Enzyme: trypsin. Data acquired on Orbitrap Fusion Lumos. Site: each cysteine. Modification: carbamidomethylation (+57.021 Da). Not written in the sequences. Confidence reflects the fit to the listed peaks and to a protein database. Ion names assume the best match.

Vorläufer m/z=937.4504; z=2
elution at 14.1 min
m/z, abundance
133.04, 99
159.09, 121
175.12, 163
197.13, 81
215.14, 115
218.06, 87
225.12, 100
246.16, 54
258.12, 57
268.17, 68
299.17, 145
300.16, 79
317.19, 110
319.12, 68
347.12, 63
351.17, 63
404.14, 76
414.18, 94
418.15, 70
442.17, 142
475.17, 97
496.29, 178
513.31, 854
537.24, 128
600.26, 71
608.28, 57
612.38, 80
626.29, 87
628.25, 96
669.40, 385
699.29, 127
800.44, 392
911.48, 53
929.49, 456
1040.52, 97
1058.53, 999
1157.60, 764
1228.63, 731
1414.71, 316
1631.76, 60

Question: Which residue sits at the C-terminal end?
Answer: Arginine (R).

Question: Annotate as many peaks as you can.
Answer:
y1	175.12
y2	246.16
y3	317.19
y5	513.31
y6	612.38
y7	669.40
y8	800.44
y9	929.49
y10	1058.53
y11	1157.60
y12	1228.63
y13	1414.71
y15	1631.76
y3-NH3	300.16
y5-NH3	496.29
y9-H2O	911.48
y10-H2O	1040.52
b2-H2O	225.12
b4-H2O	442.17
b5-H2O	628.25
b6-H2O	699.29
a2	215.14
int. VP	197.13
int. GC	218.06
int. WA	258.12
int. PVA	268.17
int. CW-CO	319.12
int. CW	347.12
int. GCW	404.14
int. CWA	418.15
int. GCWA	475.17
C(cam) immonium	133.04
W immonium	159.09

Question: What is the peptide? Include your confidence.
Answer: ELGCWAVEEMGVPVAAR
Posterior probability: 99%